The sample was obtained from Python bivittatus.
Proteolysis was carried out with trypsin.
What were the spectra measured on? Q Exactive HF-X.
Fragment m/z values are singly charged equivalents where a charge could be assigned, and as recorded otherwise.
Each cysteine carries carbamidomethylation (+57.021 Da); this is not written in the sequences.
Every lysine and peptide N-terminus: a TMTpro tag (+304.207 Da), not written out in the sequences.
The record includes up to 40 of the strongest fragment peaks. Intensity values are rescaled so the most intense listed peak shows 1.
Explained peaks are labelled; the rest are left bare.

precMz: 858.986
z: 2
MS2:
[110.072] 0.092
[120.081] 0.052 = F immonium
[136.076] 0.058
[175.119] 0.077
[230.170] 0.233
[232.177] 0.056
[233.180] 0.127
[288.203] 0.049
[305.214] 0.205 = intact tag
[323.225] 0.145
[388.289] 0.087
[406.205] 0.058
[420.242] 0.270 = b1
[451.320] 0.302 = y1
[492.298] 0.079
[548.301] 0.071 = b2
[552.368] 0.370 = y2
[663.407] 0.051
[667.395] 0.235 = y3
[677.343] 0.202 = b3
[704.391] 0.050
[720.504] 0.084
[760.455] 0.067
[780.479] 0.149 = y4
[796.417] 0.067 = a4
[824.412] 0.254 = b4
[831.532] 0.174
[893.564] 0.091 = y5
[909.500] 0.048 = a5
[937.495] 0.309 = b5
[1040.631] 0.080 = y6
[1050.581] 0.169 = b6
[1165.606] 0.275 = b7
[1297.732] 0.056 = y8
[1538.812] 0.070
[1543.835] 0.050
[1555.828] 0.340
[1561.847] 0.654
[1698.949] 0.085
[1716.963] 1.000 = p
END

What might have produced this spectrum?
1. DQEFLIDTK 0.99

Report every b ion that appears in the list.
b1, b2, b3, b4, b5, b6 and b7.

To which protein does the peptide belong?
Filamin-B isoform X1 (FLNB, A0A9F2NB81), residues 961 to 969.